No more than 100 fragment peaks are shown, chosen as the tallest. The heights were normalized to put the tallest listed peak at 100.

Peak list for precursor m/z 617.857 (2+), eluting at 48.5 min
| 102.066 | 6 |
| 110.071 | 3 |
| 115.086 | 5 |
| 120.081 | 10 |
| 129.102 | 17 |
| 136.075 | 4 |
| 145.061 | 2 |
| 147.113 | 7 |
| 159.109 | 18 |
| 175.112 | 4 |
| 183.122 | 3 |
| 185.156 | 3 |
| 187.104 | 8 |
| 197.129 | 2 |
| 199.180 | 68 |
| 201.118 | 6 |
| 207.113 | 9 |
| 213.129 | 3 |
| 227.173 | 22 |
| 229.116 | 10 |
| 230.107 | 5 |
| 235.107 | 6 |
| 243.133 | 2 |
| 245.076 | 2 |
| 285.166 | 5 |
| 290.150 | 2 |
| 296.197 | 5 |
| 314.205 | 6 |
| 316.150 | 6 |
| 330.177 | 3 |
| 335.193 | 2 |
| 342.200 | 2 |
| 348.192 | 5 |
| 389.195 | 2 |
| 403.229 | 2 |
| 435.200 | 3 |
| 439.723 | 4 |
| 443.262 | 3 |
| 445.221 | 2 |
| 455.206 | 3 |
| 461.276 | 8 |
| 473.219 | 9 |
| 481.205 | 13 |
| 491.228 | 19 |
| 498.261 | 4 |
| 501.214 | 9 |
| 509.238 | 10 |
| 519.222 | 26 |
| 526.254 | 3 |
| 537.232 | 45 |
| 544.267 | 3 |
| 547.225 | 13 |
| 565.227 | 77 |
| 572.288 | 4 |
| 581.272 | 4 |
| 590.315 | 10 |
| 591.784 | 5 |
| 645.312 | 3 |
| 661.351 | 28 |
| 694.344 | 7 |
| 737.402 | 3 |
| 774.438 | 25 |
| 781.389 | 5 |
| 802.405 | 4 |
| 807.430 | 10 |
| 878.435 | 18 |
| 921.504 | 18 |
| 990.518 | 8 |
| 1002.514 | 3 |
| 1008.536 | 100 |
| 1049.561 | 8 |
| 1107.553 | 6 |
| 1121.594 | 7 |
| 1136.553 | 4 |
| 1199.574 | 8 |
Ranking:
* LISFLAENSLK, 99%
Modifications: none | Monoisotopic mass: 1233.6969 Da | Matched intensity: 42% | Bonds covered: 7 of 10 | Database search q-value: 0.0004 | Stretches of unproven order: N8-L10
Fragment assignments: {"Imm-F": 120.081, "y1-H2O": 129.102, "y1": 147.113, "a2": 199.180, "b2": 227.173, "b3-H2O": 296.197, "b3": 314.205, "int ISF": 348.192, "b4-H2O": 443.262, "b4": 461.276, "y5": 590.315, "y6": 661.351, "b7": 774.438, "y8": 921.504, "y9-H2O": 990.518, "y9": 1008.536}

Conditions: For digestion, trypsin was used.